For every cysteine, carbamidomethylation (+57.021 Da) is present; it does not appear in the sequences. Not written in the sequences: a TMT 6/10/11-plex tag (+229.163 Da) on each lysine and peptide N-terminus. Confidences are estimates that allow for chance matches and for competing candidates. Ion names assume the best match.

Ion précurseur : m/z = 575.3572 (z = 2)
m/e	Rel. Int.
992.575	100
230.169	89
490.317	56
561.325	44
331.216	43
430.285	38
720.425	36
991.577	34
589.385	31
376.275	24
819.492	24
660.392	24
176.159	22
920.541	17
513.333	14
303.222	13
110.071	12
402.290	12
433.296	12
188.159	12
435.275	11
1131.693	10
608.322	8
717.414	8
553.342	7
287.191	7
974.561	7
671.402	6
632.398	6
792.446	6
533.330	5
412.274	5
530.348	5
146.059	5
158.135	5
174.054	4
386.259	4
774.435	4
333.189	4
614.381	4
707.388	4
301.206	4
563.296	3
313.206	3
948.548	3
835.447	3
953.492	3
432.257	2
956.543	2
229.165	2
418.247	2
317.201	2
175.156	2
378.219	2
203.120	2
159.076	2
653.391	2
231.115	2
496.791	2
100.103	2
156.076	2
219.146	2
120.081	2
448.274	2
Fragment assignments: 230.169: cleaved tag, 490.317: y3, 561.325: b3, 331.216: b1, 430.285: b2, 720.425: y5, 589.385: y4, 376.275: y1, 819.492: y6, 660.392: b4, 303.222: a1, 402.290: a2, 433.296: y2, 717.414: b5, 632.398: a4, 533.330: a3, 412.274: b2-H2O, 774.435: b6, 203.120: int. VM-CO, 231.115: int. VM
Leading candidate: TVMVGGK - very strong, 99%
Mods: only the fixed ones; Mass error: +0.5 ppm; Matched intensity: 57%; Backbone bonds with an ion: 6 of 6; From protein: Alpha-1,4 glucan phosphorylase (NEMVEDRAFT_v1g246875, A7SR65); Residues: 554-560; Organism: Nematostella vectensis; Measured neutral mass: 1148.700 Da

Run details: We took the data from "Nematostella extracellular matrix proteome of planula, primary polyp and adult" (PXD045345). This one is from Nematostella vectensis. Recorded for this sample: material: decellularized mesoglea (extracellular matrix). Digestion was done with trypsin. MS/MS acquired on Q Exactive.